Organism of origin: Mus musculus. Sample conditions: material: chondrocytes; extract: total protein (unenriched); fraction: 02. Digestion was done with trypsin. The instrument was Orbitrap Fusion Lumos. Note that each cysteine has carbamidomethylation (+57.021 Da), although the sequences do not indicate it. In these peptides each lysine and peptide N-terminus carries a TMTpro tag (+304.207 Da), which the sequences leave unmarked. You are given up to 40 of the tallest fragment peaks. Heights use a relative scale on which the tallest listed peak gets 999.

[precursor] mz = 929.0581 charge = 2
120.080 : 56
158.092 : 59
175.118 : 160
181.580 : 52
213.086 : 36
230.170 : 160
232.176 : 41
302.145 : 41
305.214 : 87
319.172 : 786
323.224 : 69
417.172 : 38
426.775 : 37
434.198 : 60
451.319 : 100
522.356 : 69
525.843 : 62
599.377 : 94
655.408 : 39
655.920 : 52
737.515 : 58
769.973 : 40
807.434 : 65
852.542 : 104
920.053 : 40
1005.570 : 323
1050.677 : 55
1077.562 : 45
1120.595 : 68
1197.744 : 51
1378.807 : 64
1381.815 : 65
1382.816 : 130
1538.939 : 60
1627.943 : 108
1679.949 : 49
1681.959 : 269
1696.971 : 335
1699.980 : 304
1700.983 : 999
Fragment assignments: imm. F 120.08; y(1)-NH3+ 158.09; y(1)+ 175.12; y(3)-NH3+ 302.15; tag ion 305.21; y(3)+ 319.17; y(4)-NH3+ 417.17; y(4)+ 434.20; b(5)++ 599.38; b(6)++ 655.92; b(1)+ 737.52; b(8)++ 769.97; y(7)+ 807.43; b(2)+ 852.54; parent-H2O++ 920.05; y(9)+ 1005.57; b(4)+ 1050.68; y(10)+ 1120.60; b(5)+ 1197.74; b(8)+ 1538.94
Peptide: KDVVFLIDGSR, probability 99%
Elemental formula: C72[13C]14H143N17[15N]4O23
Error: -0.0 ppm
Explained intensity: 43%
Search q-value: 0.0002
Protein: Collagen alpha-3(VI) chain (Col6a3, E9PWQ3)
Position in protein: 1229-1239